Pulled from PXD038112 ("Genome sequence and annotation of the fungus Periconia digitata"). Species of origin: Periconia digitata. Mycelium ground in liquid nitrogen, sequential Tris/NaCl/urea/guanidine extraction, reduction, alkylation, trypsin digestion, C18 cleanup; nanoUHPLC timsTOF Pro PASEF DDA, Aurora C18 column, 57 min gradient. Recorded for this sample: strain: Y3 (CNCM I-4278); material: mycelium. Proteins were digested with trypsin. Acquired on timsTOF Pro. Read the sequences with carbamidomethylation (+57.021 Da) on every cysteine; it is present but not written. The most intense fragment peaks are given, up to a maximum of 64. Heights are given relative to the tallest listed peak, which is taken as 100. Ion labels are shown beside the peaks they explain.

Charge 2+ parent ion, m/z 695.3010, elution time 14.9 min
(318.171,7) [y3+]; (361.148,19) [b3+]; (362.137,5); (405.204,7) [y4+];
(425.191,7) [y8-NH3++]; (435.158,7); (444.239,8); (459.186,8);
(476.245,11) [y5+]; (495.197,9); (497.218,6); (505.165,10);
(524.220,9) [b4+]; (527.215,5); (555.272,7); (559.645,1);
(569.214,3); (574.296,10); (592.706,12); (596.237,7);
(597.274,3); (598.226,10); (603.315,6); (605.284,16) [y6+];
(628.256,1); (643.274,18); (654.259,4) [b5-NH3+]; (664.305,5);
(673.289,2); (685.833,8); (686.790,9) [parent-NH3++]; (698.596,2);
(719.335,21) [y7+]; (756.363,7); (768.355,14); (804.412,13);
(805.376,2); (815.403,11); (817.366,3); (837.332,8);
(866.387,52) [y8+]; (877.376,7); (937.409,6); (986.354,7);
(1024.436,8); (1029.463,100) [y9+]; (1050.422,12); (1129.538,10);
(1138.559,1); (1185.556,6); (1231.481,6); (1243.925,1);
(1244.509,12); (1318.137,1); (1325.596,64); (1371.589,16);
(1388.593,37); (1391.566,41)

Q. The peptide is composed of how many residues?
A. 12 residues long.

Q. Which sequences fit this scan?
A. M[+15.9949]NVYFNEASGNK
Chance of being right: 99%

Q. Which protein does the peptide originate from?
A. Tubulin beta chain (PDIGIT_LOCUS981, A0A9W4XDQ7), residues 107 to 118.

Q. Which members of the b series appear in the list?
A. b3 and b4.

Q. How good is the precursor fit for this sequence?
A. Calc. m/z 695.3088, error -11.2 ppm.